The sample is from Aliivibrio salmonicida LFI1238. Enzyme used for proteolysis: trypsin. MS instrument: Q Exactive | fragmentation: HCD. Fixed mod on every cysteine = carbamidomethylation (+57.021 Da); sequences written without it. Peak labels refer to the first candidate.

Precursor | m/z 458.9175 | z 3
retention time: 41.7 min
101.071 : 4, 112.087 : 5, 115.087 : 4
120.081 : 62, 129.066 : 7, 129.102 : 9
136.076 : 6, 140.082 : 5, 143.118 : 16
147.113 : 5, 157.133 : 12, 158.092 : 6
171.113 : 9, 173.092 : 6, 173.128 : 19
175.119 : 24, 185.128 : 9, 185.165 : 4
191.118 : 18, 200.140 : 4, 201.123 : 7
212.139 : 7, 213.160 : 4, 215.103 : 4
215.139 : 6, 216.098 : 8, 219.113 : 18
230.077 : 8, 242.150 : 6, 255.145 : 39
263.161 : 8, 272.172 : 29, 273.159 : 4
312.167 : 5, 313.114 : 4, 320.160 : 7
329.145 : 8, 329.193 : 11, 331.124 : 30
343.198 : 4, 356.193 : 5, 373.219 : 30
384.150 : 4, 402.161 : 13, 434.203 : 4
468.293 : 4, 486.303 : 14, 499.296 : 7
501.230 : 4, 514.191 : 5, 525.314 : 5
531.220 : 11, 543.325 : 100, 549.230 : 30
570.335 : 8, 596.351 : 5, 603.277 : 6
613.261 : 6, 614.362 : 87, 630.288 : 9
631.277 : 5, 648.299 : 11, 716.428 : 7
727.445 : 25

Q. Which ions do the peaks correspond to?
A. 175.119 y1 +R | 272.172 y2 +P | 373.219 y3 +T | 486.303 y4 +L | 543.325 y5 +G | 614.362 y6 +A | 727.445 y7 +L | 219.113 b2 +FA | 320.160 b3 +T | 434.203 b4 +N | 549.230 b5 +D | 648.299 b6 +V | 158.092 y1-NH3 | 255.145 y2-NH3 | 356.193 y3-NH3 | 468.293 y4-H2O | 525.314 y5-H2O | 263.161 y5-H2O++ | 596.351 y6-H2O | 531.220 b5-H2O | 630.288 b6-H2O | 631.277 b6-NH3 | 191.118 a2 | 101.071 internal AG-CO | 129.066 internal AG | 143.118 internal GL-CO | 157.133 internal LA-CO | 171.113 internal GL | 173.092 internal AT | 185.128 internal LA | 185.165 internal VL-CO | 213.160 internal VL | 215.103 internal DV | 215.139 internal LT | 216.098 internal TN | 230.077 internal ND | 242.150 internal LAG | 313.114 internal TND-H2O | 329.145 internal NDV | 331.124 internal TND | 343.198 internal AGLT | 402.161 internal ATND | 112.087 imm R-NH3 | 120.081 imm F

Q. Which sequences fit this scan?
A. FATNDVLAGLTPR (0.99)

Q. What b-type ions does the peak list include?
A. b2, b3, b4, b5 and b6.

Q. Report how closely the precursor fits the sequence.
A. The computed m/z is 458.9174; the error is therefore +0.3 ppm.